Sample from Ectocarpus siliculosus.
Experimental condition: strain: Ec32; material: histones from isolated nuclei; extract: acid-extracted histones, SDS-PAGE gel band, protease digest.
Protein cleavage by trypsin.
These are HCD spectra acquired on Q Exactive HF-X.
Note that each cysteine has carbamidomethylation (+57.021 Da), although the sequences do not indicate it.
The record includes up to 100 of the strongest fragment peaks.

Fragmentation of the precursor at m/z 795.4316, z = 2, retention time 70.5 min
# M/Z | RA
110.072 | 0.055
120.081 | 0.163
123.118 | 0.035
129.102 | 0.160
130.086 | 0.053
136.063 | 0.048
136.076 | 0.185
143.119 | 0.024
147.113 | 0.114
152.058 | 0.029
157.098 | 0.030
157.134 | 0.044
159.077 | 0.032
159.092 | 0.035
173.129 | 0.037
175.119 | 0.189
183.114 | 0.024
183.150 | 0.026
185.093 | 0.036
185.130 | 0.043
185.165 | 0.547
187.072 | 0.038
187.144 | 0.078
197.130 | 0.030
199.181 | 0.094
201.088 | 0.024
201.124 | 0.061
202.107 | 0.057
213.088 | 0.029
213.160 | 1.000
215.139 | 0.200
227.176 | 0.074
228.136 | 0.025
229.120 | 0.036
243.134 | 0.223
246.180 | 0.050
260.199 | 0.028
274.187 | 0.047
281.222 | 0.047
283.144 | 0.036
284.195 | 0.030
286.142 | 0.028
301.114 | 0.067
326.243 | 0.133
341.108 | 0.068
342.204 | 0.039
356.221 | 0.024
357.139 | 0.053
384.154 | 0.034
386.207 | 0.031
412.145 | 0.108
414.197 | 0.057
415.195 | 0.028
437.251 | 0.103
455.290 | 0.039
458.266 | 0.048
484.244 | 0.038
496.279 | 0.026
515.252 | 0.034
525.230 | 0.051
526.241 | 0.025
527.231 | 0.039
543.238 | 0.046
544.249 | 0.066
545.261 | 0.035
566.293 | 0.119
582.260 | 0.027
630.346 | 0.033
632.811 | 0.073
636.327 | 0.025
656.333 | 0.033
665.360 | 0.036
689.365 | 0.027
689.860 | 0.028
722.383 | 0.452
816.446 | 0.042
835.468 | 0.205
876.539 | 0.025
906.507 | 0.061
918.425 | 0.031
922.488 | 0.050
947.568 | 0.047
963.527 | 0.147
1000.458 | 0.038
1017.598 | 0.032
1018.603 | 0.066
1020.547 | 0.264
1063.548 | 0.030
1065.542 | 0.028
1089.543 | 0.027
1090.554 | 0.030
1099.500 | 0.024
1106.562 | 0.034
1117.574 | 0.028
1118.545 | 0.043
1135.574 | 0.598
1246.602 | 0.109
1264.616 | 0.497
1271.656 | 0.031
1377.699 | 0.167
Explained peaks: 129.102 internal GV-CO, 136.076 immonium Y, 157.098 internal GV, 157.134 internal AI-CO, 175.119 y1, 185.130 internal AI, 185.165 a2, 199.181 internal LI-CO, 201.124 internal VE-CO, 213.160 b2, 215.139 internal IE-CO, 227.176 internal LI, 229.120 internal VE, 243.134 internal IE, 274.187 y2, 286.142 internal GVE, 301.114 internal N[Deamidated]GGA, 326.243 b3, 356.221 internal LIE, 437.251 y3, 455.290 b4, 566.293 y4, 632.811 y12++, 665.360 y5, 722.383 y6, 835.468 y7, 906.507 y8, 963.527 y9, 1020.547 y10, 1118.545 y11-NH3, 1135.574 y11, 1246.602 y12-H2O, 1264.616 y12, 1377.699 y13
Putative peptide: VLIEN[Deamidated]GGAIGVEYVR
Confidence: very strong
Mods: deamidation on N5
Formula: C71H116N18O23
Monoisotopic mass: 1588.8461 Da
Matched intensity: 69%
Source protein: Glucose-methanol-choline oxidoreductase N-terminal domain-containing protein (Esi_0003_0214, D7FW40)